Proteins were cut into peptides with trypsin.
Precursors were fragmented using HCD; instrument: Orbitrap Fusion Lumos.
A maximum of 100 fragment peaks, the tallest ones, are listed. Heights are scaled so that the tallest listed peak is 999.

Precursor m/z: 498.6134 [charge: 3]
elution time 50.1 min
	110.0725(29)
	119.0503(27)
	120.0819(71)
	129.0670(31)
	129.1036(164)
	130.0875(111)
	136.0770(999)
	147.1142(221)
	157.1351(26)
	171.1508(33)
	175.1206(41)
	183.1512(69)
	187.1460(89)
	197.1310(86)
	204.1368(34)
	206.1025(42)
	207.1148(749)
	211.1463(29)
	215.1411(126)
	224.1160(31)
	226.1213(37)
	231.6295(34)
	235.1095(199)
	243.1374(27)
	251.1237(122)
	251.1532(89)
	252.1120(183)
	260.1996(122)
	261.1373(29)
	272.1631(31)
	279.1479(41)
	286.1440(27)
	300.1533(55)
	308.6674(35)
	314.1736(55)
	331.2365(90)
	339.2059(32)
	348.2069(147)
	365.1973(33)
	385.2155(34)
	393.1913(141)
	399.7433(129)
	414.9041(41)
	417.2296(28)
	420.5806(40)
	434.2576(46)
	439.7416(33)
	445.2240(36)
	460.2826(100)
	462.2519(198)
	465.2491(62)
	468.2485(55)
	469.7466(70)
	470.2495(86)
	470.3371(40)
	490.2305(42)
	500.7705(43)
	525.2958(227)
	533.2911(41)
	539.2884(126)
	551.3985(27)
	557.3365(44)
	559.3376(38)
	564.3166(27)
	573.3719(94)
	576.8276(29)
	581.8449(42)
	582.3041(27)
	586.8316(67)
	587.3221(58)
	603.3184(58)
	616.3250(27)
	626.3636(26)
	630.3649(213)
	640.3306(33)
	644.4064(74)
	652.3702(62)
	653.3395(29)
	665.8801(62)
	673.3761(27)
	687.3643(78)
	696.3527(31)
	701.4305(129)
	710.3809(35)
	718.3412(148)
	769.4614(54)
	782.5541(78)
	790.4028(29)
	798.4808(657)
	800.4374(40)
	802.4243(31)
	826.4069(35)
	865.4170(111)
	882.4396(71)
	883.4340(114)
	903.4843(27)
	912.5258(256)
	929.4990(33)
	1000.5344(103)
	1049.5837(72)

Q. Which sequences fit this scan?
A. YAPLHNPGALQ[Deamidated]AIK 99%

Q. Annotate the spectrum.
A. [(147.1142, "y1"), (260.1996, "y2"), (331.2365, "y3"), (460.2826, "y4"), (573.3719, "y5"), (644.4064, "y6"), (701.4305, "y7"), (798.4808, "y8"), (399.7433, "y8²⁺"), (912.5258, "y9"), (1049.5837, "y10"), (525.2958, "y10²⁺"), (581.8449, "y11²⁺"), (630.3649, "y12²⁺"), (420.5806, "y12³⁺"), (665.8801, "y13²⁺"), (235.1095, "b2"), (582.3041, "b5"), (696.3527, "b6"), (129.1036, "y1-H2O"), (130.0875, "y1-NH3"), (207.1148, "a2"), (129.0670, "internal-GA"), (183.1512, "internal-PL-CO"), (211.1463, "internal-PL"), (215.1411, "internal-LQ[Deamidated]-CO"), (224.1160, "internal-HN-CO"), (226.1213, "internal-PGA"), (243.1374, "internal-LQ[Deamidated]"), (251.1532, "internal-LH"), (252.1120, "internal-HN"), (314.1736, "internal-ALQ[Deamidated]"), (339.2059, "internal-PGAL"), (348.2069, "internal-PLH"), (365.1973, "internal-LHN"), (462.2519, "internal-PLHN"), (468.2485, "internal-PGALQ[Deamidated]"), (539.2884, "internal-PGALQ[Deamidated]A"), (616.3250, "internal-PLHNPG"), (110.0725, "imm H"), (136.0770, "imm Y")]